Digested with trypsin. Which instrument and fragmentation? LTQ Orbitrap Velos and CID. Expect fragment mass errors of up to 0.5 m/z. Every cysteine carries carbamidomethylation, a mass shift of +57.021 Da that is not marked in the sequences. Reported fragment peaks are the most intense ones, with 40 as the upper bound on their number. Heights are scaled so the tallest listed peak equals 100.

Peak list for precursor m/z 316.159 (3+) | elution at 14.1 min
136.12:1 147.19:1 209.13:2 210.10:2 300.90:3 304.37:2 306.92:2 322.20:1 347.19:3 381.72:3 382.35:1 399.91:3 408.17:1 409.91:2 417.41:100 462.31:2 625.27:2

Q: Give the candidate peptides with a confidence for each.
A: IAHYDAEK (prob. 99%)

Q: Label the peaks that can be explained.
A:
mz,ion
136.12,Y immonium
300.90,b5^2
322.20,b3
347.19,y3
381.72,y6^2
417.41,y7^2
462.31,y4
625.27,y5

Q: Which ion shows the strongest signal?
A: You are looking at y7^2 at m/z 417.41, which corresponds to the last 7 residues (AHYDAEK), charge 2+.

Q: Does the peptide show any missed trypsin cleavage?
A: None.

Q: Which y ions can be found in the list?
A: y3, y4, y5, y6 and y7.

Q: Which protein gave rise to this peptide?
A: glucan endo-1,3-beta-D-glucosidase (HYQ45_009211, A0A8I3AQ28), residues 235 to 242; number of other genes with the same peptide: 1.